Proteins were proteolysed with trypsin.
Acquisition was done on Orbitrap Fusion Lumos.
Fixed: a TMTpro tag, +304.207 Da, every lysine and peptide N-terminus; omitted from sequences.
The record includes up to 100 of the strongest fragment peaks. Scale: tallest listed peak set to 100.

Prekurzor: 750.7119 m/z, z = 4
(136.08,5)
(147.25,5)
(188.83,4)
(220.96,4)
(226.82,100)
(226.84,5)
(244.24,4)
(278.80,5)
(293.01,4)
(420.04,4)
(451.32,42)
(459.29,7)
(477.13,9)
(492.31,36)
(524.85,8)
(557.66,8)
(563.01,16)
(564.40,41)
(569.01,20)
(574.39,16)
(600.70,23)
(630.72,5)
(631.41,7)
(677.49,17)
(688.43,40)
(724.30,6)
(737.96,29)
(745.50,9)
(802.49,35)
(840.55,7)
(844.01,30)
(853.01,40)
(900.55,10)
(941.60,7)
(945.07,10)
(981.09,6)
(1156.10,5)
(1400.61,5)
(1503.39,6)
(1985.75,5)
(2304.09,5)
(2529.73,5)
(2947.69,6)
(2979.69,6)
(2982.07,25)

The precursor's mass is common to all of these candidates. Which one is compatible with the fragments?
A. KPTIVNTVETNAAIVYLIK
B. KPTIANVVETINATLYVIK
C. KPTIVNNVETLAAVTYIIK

Which one? C, KPTIVNNVETLAAVTYIIK. Count the b and y ions that match: 7 for A, 4 for B and 13 for C.

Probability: 99%
Peak annotations: 451.32 y1, 564.40 y2, 677.49 y3, 840.55 y4, 941.60 y5, 524.85 b4(2+), 574.39 b5(2+), 631.41 b6(2+), 688.43 b7(2+), 737.96 b8(2+), 802.49 b9(2+), 853.01 b10(2+), 945.07 b12(2+), 844.01 b10-H2O(2+), 900.55 b11-H2O(2+), 136.08 Y immonium